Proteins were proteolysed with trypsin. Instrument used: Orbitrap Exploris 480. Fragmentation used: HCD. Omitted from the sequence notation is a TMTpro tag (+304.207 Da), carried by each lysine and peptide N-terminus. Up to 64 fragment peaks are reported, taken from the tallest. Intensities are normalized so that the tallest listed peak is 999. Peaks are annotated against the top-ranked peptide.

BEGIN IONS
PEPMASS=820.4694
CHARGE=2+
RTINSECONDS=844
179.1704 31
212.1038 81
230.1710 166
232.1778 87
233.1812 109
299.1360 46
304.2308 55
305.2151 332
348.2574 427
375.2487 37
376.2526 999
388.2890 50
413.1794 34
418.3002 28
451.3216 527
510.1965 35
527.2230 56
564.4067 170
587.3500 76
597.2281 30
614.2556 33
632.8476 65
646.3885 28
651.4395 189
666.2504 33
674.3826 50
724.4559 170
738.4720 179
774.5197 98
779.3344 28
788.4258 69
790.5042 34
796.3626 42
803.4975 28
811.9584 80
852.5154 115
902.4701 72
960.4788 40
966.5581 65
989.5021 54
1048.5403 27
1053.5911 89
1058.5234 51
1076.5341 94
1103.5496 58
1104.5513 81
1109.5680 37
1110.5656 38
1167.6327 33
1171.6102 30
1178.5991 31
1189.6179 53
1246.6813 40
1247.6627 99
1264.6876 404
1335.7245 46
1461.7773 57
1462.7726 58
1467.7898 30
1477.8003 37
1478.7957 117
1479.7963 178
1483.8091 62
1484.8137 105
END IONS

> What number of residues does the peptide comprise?
10 residues in total.

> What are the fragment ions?
| m/z | ion |
|---|---|
| 376.2526 | b1 |
| 451.3216 | y1 |
| 348.2574 | a1 |
| 1264.6876 | y9 |
| 305.2151 | cleaved tag |
| 651.4395 | y3 |
| 738.4720 | y4 |
| 564.4067 | y2 |
| 852.5154 | y5 |
| 1247.6627 | y9-NH3 |
| 1076.5341 | b8 |
| 1053.5911 | y7 |
| 212.1038 | internal PN |
| 811.9584 | p-NH3^2+ |
| 587.3500 | b3 |
| 902.4701 | b6 |
| 788.4258 | b5 |
| 966.5581 | y6 |
| 632.8476 | y9^2+ |
| 527.2230 | internal PNSNN |
| 989.5021 | b7 |
| 1189.6179 | b9 |
| 1058.5234 | b8-H2O |
| 674.3826 | b4 |
| 299.1360 | internal PNS |
| 1246.6813 | y9-H2O |
| 413.1794 | internal PNSN |
| 1167.6327 | y8 |
| 614.2556 | internal PNSNNS |
| 1171.6102 | b9-H2O |
| 646.3885 | a4 |
| 1048.5403 | a8 |

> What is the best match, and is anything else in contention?
APNSNNSSIK (high)